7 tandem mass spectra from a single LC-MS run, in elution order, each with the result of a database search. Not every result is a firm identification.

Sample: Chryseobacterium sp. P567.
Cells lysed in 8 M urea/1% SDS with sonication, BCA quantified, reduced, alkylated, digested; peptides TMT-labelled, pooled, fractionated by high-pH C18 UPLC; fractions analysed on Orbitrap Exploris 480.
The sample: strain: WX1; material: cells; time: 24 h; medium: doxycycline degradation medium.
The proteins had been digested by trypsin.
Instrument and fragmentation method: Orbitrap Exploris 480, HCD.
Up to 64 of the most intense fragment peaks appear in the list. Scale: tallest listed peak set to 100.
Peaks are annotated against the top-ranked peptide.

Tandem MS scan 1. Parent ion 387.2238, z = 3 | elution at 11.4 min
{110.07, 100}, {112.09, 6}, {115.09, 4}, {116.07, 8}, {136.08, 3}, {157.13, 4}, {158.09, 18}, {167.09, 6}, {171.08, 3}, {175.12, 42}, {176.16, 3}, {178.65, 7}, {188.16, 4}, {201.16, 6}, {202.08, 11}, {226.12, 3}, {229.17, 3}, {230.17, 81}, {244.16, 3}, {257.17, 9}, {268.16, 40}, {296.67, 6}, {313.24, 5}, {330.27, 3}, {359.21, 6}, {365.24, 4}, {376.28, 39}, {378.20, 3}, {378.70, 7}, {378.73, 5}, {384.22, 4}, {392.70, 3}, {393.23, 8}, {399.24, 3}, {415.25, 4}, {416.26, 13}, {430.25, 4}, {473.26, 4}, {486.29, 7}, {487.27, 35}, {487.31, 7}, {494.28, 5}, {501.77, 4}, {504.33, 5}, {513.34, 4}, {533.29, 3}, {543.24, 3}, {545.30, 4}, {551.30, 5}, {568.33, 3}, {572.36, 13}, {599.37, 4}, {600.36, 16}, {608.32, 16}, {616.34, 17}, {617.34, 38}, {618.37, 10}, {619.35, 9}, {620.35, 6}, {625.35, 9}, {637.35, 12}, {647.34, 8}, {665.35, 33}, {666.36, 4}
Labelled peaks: none made
Ranking: unassigned

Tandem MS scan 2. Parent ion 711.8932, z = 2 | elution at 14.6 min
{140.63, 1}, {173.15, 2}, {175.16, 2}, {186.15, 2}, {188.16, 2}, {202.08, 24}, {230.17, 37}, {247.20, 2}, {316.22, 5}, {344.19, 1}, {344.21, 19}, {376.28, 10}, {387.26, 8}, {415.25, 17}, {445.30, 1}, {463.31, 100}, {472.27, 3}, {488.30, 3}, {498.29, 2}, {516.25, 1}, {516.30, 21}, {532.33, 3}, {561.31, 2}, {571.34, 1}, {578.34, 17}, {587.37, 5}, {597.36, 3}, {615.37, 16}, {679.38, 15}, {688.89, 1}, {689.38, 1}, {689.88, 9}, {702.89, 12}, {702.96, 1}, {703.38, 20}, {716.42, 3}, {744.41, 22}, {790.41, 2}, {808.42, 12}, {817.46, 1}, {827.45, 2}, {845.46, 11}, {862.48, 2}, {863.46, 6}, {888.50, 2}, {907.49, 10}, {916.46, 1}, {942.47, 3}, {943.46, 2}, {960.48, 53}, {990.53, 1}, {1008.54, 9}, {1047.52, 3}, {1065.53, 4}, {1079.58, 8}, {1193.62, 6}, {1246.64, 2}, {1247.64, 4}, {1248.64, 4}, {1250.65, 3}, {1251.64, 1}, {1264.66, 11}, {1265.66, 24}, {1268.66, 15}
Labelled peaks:
mz,ion
376.28,y1 +K[TMT6plex]
463.31,y2 +S
578.34,y3 +N[Deamidated]
679.38,y4 +T
808.42,y5 +E
907.49,y6 +V
1008.54,y7 +T
1079.58,y8 +A
344.21,b1 +[TMT6plex]-N
415.25,b2 +A
516.30,b3 +T
615.37,b4 +V
744.41,b5 +E
845.46,b6 +T
960.48,b7 +N[Deamidated]
1047.52,b8 +S
445.30,y2-H2O
561.31,y3-NH3
790.41,y5-H2O
990.53,y7-H2O
498.29,b3-H2O
597.36,b4-H2O
827.45,b6-H2O
942.47,b7-H2O
943.46,b7-NH3
316.22,a1
387.26,a2
488.30,a3
587.37,a4
716.42,a5
817.46,a6
702.89,p-H2O++
703.38,p-NH3++
230.17,whole tag
Ranking:
- [TMT6plex]-NATVETN[Deamidated]SK[TMT6plex] - 0.99
Monoisotopic mass: 1421.7768 Da; Explained intensity: 76%

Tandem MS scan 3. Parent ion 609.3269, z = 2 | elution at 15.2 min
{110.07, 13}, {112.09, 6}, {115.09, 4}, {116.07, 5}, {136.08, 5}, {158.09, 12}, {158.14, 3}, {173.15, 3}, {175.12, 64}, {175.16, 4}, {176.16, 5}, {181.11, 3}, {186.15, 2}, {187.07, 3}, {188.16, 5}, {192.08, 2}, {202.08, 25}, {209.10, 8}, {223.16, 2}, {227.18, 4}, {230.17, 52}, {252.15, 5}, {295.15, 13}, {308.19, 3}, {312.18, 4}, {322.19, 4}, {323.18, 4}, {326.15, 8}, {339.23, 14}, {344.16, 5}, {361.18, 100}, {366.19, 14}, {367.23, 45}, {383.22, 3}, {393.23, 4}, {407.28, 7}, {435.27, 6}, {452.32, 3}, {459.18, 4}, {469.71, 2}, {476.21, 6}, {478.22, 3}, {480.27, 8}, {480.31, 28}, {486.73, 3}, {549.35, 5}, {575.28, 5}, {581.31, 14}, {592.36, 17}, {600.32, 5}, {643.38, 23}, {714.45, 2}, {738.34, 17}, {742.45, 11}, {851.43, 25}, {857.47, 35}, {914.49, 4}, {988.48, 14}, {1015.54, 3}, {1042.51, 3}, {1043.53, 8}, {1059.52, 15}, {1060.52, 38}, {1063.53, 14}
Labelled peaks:
mz,ion
175.12,y1 +R
361.18,y3 +GE
476.21,y4 +N[Deamidated]
575.28,y5 +V
738.34,y6 +Y
851.43,y7 +L
367.23,b1 +[TMT6plex]-H
480.31,b2 +L
643.38,b3 +Y
742.45,b4 +V
857.47,b5 +N[Deamidated]
914.49,b6 +G
1043.53,b7 +E
158.09,y1-NH3
344.16,y3-NH3
459.18,y4-NH3
339.23,a1
452.32,a2
714.45,a4
1015.54,a7
600.32,p-H2O++
187.07,internal GE
110.07,imm H
112.09,imm R-NH3
136.08,imm Y
230.17,whole tag
Ranking:
- [TMT6plex]-HLYVN[Deamidated]GER - 0.50
- [TMT6plex]-HIYVN[Deamidated]GER - 0.50

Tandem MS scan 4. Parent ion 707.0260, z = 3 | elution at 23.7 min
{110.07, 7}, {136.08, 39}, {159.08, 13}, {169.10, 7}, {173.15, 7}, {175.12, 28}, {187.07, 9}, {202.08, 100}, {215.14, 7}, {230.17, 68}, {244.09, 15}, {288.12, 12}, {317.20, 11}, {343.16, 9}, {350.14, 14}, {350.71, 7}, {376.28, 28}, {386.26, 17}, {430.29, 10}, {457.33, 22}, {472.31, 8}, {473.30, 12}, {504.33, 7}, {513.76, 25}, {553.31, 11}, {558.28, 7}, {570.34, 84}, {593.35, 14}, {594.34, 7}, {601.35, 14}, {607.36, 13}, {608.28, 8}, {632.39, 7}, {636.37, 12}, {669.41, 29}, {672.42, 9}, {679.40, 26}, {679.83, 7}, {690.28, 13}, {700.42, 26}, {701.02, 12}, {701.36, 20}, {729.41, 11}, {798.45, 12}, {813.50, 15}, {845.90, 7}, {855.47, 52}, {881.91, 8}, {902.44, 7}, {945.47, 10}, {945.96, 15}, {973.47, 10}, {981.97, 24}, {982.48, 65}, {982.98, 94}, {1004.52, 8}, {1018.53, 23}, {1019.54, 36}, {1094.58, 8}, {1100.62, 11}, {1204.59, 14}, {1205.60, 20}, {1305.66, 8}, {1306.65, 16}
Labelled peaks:
mz,ion
376.28,y1 +K[TMT6plex]
504.33,y2 +Q
632.39,y3 +Q
513.76,y6++ +NE[Cation:Na]E
317.20,b1 +[TMT6plex]-S
430.29,b2 +L
593.35,b3 +Y
701.02,p-H2O+++
701.36,p-NH3+++
136.08,imm Y
230.17,whole tag
Ranking:
- [TMT6plex]-SLYVSQADNEEQQK[TMT6plex] plus a sodium ion in place of a proton (+21.982 Da), site not determined - 0.40

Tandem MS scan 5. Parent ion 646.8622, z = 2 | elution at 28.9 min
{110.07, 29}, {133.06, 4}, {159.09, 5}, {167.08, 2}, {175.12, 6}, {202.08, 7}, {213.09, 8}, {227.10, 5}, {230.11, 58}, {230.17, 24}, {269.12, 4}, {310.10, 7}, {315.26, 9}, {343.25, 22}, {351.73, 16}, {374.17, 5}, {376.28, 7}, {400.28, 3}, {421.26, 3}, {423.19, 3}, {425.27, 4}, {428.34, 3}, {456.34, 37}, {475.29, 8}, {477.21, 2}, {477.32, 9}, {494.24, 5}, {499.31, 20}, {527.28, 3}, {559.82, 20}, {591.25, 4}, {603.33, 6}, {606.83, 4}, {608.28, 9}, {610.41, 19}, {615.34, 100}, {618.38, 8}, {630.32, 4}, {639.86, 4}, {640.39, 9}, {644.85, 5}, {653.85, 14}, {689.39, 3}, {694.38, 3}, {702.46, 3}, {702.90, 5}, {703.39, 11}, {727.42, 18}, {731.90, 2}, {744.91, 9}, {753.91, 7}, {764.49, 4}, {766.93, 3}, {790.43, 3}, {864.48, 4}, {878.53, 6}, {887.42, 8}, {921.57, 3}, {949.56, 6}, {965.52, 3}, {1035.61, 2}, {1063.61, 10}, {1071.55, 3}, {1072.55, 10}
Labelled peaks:
mz,ion
133.06,y1 +N
230.11,y2 +P
343.25,b1 +[TMT6plex]-I
456.34,b2 +I
610.41,b4 +PG
764.49,b6 +PG
878.53,b7 +N
949.56,b8 +A
1063.61,b9 +N
213.09,y2-NH3
315.26,a1
428.34,a2
921.57,a8
1035.61,a9
269.12,internal PGN
494.24,internal PGPGNA
230.17,whole tag
Ranking:
- [TMT6plex]-IIPGPGNANPN - 0.99
Monoisotopic mass: 1291.7087 Da; Explained intensity: 34%

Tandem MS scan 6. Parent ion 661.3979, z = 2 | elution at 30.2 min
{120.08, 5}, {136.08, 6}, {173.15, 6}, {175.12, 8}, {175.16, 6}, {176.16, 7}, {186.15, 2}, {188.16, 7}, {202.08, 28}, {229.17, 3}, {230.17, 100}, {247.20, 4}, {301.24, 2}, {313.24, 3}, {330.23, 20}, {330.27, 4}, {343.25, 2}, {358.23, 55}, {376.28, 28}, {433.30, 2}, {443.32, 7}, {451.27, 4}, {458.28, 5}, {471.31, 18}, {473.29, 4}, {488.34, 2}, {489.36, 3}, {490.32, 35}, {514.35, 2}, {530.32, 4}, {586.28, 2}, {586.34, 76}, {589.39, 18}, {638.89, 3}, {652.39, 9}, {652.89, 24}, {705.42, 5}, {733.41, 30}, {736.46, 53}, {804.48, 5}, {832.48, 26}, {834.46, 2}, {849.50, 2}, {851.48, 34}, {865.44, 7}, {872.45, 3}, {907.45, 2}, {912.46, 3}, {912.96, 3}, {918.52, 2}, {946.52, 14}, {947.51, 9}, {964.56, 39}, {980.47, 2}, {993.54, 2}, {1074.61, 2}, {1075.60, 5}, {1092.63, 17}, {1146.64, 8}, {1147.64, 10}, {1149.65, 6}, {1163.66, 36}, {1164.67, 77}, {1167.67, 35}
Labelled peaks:
mz,ion
376.28,y1 +K[TMT6plex]
490.32,y2 +N
589.39,y3 +V
736.46,y4 +F
851.48,y5 +D
964.56,y6 +I
358.23,b1 +[TMT6plex]-Q
471.31,b2 +I
586.34,b3 +D
733.41,b4 +F
832.48,b5 +V
946.52,b6 +N
473.29,y2-NH3
834.46,y5-NH3
330.23,a1
443.32,a2
705.42,a4
804.48,a5
652.39,p-H2O++
652.89,p-NH3++
120.08,imm F
230.17,whole tag
Ranking:
- [TMT6plex]-QIDFVNK[TMT6plex] - 0.99
Monoisotopic mass: 1320.7807 Da; Explained intensity: 64%

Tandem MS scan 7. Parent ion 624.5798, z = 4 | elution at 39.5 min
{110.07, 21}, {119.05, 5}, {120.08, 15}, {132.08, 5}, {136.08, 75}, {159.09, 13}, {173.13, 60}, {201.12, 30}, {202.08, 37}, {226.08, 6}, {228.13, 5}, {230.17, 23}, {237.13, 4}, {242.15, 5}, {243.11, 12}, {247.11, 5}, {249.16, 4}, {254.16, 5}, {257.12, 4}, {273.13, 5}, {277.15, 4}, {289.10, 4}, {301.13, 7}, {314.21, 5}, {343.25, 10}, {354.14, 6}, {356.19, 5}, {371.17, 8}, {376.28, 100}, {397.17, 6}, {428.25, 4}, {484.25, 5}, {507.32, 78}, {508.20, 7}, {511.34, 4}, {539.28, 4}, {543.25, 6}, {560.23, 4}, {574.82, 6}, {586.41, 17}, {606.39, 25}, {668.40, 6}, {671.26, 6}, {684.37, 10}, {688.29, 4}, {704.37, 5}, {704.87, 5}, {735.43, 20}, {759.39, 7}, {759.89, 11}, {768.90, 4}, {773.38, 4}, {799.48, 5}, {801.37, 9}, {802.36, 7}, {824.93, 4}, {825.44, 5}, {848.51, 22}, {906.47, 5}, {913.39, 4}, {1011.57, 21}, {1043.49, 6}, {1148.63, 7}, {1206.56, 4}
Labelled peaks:
mz,ion
376.28,y1 +K[TMT6plex]
507.32,y2 +M
254.16,y2++
606.39,y3 +V
735.43,y4 +E
848.51,y5 +L
1011.57,y6 +Y
1148.63,y7 +H
574.82,y7++
704.37,y9++ +C[Carbamidomethyl]V
824.93,y11++ +LQ
906.47,y12++ +Y
201.12,b2 +SL
314.21,b3 +I
428.25,b4 +N
684.37,b6 +QQ
759.39,y10-H2O++
759.89,y10-NH3++
539.28,b5-NH3
173.13,a2
228.13,internal IN
237.13,internal VH
242.15,internal LQ
243.11,internal NQ
249.16,internal YL-CO
257.12,internal QQ
273.13,internal HY-CO
277.15,internal YL
289.10,internal QC[Carbamidomethyl]
301.13,internal HY
356.19,internal INQ
371.17,internal NQQ
397.17,internal C[Carbamidomethyl]VH
484.25,internal INQQ
543.25,internal HYLE
560.23,internal C[Carbamidomethyl]VHY
110.07,imm H
136.08,imm Y
230.17,whole tag
704.87,y9++ isotope
825.44,y11++ isotope
Ranking:
- SLINQQYLQC[Carbamidomethyl]VHYLEVMK[TMT6plex] - 0.99
Monoisotopic mass: 2494.2915 Da; Explained intensity: 77%